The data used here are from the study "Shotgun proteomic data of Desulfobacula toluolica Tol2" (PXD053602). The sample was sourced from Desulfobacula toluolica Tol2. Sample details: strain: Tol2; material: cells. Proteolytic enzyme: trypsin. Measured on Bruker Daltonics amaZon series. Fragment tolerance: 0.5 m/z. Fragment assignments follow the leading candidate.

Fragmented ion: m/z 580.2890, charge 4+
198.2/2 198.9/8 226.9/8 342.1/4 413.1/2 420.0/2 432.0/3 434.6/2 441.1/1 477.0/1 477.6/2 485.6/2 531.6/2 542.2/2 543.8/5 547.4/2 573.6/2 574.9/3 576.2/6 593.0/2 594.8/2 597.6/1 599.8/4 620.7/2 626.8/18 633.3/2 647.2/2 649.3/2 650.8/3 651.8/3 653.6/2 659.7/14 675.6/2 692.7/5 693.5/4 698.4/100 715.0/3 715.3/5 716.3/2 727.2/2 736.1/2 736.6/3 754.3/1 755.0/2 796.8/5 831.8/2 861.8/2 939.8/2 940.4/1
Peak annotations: 342.1 = b(3)+, 626.8 = y(18)+++, 650.8 = y(12)++, 659.7 = y(19)+++, 698.4 = y(20)+++, 715.0 = y(14)++, 939.8 = y(18)++
Plausible peptides:
1. LLDVTNAYGAIVHGHGDPDVVR	near certain
Formula: C102H160N30O32
Calculated mass: 2317.1815 Da
Mass error: -23.5 ppm
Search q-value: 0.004
From protein: Pat: predicted phenylalanine aminotransferase (pat, K0NGE6)
Protein's organism: Desulfobacula toluolica
Observed mass: 2317.127 Da
Residues the ladder does not order: T5-Y8, G9-A10, I11-R22